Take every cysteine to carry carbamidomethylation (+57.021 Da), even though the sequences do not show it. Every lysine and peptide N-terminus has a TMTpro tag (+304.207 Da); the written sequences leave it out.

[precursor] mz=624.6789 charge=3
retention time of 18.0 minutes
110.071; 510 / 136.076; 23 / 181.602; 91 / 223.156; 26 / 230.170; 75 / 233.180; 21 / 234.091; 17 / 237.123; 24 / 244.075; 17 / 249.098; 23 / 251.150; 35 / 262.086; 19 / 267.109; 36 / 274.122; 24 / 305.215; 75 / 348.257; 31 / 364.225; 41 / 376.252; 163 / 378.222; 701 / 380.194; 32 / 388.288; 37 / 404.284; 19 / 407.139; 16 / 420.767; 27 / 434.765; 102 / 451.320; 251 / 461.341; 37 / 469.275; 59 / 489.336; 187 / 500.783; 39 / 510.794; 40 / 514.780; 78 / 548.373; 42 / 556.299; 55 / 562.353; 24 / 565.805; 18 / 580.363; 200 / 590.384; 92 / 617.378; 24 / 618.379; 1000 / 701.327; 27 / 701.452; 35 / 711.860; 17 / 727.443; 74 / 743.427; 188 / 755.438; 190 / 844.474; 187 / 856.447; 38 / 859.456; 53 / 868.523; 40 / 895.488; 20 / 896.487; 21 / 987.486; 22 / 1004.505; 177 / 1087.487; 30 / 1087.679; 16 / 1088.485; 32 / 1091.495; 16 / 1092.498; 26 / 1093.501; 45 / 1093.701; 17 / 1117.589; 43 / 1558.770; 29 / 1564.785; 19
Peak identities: 451.32 is y1 +K, 580.36 is y2 +E, 743.43 is y3 +Y, 844.47 is y4 +T, 1004.51 is y5 +C, 1117.59 is y6 +L, 376.25 is b1 +A, 489.34 is b2 +L, 618.38 is b3 +E, 755.44 is b4 +H, 378.22 is b4(2+), 868.52 is b5 +L, 434.77 is b5(2+), 514.78 is b6(2+) +C, 562.35 is y2-18, 987.49 is y5-17, 556.30 is b7-18(2+), 348.26 is a1, 461.34 is a2, 590.38 is a3, 727.44 is a4, 223.16 is int. HL-28, 234.09 is int. CT-28, 244.08 is int. CT-18, 249.10 is int. EH-18, 251.15 is int. HL, 262.09 is int. CT, 267.11 is int. EH, 274.12 is int. LC, 380.19 is int. LEH, 110.07 is imm. H, 136.08 is imm. Y, 305.22 is cleaved tag
Suggested sequence: ALEHLCTYEK (confidence 99%)
Molecular formula: C71[13C]14H136N16[15N]4O24S; Share of listed intensity explained: 82%; Precursor neutral mass: 1871.015 Da; Residues whose order the peaks leave open: none

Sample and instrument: The sample material stems from Mus musculus. The digest was prepared with trypsin. Measured on Orbitrap Eclipse (HCD).